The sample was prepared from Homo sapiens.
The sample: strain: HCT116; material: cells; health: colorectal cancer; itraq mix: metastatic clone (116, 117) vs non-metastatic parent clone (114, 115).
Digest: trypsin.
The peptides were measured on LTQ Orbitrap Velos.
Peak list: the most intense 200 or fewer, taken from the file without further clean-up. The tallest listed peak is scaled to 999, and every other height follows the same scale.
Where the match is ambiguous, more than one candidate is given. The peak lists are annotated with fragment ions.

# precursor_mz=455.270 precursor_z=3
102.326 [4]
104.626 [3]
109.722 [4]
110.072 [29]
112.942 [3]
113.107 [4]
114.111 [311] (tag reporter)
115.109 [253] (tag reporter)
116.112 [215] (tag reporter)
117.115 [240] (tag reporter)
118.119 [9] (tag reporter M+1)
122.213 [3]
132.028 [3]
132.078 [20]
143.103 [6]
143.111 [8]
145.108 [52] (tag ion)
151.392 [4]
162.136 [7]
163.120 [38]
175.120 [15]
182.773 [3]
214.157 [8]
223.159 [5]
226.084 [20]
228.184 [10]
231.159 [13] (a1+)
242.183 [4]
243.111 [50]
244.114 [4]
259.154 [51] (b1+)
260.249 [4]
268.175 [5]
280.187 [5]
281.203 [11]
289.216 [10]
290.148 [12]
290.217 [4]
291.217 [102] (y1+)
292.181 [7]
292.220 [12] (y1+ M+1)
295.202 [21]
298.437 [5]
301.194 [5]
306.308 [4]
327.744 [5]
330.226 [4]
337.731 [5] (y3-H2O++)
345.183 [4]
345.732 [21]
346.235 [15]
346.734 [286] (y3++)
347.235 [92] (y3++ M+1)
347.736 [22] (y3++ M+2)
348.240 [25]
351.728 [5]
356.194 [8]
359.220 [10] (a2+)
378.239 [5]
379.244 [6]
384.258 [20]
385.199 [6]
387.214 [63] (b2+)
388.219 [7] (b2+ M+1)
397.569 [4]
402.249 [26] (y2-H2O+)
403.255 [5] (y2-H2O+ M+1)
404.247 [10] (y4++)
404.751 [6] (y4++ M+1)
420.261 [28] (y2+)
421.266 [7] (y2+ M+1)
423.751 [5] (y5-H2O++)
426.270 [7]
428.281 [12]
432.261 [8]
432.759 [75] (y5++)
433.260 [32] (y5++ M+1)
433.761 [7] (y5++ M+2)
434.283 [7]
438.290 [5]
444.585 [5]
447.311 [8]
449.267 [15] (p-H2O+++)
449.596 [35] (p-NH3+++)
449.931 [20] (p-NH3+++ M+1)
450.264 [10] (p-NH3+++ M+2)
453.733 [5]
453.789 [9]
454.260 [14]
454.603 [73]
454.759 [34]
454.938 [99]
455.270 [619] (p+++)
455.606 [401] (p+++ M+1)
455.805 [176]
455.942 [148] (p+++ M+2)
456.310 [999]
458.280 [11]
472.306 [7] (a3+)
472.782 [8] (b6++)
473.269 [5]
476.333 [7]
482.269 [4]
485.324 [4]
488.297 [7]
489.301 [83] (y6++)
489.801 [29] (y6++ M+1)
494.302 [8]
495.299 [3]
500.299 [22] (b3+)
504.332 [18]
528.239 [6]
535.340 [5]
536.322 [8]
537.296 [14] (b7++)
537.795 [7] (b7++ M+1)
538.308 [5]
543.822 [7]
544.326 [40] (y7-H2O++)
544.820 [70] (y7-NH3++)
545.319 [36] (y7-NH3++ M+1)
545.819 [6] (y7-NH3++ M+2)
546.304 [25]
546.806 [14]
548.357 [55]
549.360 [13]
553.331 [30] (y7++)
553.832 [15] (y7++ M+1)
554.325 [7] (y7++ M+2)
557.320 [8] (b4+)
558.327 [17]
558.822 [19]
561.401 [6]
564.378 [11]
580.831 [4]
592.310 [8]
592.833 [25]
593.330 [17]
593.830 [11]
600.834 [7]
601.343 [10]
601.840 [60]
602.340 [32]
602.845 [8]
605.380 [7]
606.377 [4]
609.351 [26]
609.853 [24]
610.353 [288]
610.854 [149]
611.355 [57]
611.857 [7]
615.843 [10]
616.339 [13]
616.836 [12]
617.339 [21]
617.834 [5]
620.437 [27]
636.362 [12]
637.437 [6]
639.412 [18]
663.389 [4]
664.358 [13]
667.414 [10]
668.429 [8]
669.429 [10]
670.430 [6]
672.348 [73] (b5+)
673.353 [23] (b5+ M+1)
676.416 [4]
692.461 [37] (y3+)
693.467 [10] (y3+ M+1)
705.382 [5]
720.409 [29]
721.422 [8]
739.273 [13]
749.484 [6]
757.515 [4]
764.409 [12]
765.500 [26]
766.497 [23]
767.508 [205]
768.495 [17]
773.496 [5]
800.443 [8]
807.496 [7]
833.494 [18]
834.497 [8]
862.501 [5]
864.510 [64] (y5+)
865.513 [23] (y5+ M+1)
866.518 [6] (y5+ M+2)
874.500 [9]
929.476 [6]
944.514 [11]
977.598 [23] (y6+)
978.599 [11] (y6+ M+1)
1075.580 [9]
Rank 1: [iTRAQ4plex]-NQIGDK[iTRAQ4plex]EK[iTRAQ4plex] - almost certain, 99%
Modifications: an iTRAQ 4-plex tag on the N-terminus, an iTRAQ 4-plex tag on K6 and an iTRAQ 4-plex tag on K8
Molecular formula: C50[13C]9H102N15[15N]3O18
Calculated monoisotopic mass: 1362.7832 Da
Explained intensity: 52%
Bond coverage: 7 of 7
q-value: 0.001
Measured neutral mass: 1362.788 Da
Order not shown by the fragments: none